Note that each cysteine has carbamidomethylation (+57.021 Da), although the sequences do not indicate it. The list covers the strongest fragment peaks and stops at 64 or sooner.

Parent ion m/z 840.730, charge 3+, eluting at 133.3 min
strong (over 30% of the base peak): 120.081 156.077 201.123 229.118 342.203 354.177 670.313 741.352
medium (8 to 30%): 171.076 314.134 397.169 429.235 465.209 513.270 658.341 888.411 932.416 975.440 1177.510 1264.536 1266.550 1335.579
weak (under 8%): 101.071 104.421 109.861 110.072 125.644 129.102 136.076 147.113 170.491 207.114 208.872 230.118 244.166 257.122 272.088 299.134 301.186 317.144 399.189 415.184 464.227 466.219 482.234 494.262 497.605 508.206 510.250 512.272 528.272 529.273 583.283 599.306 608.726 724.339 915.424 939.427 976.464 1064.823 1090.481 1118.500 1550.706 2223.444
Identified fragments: {"y1": 156.077, "y2": 257.122, "y3": 354.177, "y4": 482.234, "y5": 583.283, "y6": 670.313, "y7": 741.352, "y8": 888.411, "y9": 975.440, "y10": 1090.481, "y11": 1177.510, "y12": 1264.536, "y13": 1335.579, "b2": 229.118, "b3": 342.203, "b4": 429.235, "b6": 658.341, "y4-H2O": 464.227, "y4-NH3": 465.209, "b5-H2O": 512.272, "a2": 201.123, "int STQ-H2O": 299.134, "int PSE": 314.134, "int STQ": 317.144, "int PSET": 415.184, "int PSETLA": 599.306, "immonium Q": 101.071, "immonium H": 110.072, "immonium F": 120.081}
Likeliest peptide: DLLSTQPSETLASSDSFASTQPTH [0.99]
Mods: none | Bond coverage: 17 of 23 | Organism: Homo sapiens

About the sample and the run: The sample comes from Homo sapiens. Conditions of this sample: method: Q Exactive, LC-MS/MS. For these spectra the fragmentation method was HCD.